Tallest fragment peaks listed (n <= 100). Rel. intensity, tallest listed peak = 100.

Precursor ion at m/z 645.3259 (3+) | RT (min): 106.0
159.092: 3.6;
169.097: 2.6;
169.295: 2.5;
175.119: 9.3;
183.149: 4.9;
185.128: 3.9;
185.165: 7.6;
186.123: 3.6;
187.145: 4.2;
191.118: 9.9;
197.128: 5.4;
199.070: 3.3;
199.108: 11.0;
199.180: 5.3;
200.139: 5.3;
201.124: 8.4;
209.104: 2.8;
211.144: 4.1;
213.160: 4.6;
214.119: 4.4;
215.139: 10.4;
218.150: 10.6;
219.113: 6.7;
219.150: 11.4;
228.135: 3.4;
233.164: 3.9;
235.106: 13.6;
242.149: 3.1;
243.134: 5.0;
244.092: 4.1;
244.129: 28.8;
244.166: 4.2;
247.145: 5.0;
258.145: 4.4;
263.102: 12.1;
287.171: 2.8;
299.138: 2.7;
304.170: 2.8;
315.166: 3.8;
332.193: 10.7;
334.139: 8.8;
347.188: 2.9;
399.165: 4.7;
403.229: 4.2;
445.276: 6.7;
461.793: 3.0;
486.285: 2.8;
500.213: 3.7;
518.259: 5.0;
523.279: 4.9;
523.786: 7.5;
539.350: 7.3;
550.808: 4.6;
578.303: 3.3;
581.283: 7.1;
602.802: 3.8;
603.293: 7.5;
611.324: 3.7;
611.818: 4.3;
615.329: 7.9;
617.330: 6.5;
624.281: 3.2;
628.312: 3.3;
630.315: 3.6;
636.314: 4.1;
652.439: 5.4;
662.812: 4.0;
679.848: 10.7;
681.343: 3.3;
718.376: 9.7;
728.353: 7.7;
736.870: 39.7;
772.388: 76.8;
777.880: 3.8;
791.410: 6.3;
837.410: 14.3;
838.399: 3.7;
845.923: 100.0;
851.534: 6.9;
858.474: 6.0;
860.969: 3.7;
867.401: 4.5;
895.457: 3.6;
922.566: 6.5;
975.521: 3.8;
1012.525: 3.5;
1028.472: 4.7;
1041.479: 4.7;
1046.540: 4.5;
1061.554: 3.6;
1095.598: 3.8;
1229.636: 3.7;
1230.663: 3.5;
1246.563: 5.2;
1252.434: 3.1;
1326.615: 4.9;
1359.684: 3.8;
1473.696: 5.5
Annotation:
* 218.150 = y2
* 332.193 = y3
* 445.276 = y4
* 858.474 = y7
* 486.285 = y8^2
* 550.808 = y9^2
* 1229.636 = y10
* 615.329 = y10^2
* 679.848 = y11^2
* 736.870 = y12^2
* 772.388 = y13^2
* 845.923 = y14^2
* 895.457 = y15^2
* 244.129 = b3
* 200.139 = y2-H2O
* 201.124 = y2-NH3
* 315.166 = y3-NH3
* 728.353 = y12-NH3^2
* 837.410 = y14-NH3^2
* 191.118 = int. FA-CO
* 215.139 = int. EI-CO
* 219.113 = int. FA
* 219.150 = int. VF-CO
* 228.135 = int. LN
* 243.134 = int. EI
* 244.092 = int. NE
* 247.145 = int. VF
Candidates:
1) SGVFANEEEIRQELNAK, probability 99%
Mods: none
Monoisotopic mass: 1932.9541 Da
Measured neutral mass: 1932.956 Da

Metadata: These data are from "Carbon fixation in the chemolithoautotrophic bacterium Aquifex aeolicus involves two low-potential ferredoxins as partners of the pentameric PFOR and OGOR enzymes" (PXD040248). The origin of the sample is Aquifex aeolicus. Protein digestion was performed with trypsin. Fragmentation: HCD; instrument: Q Exactive.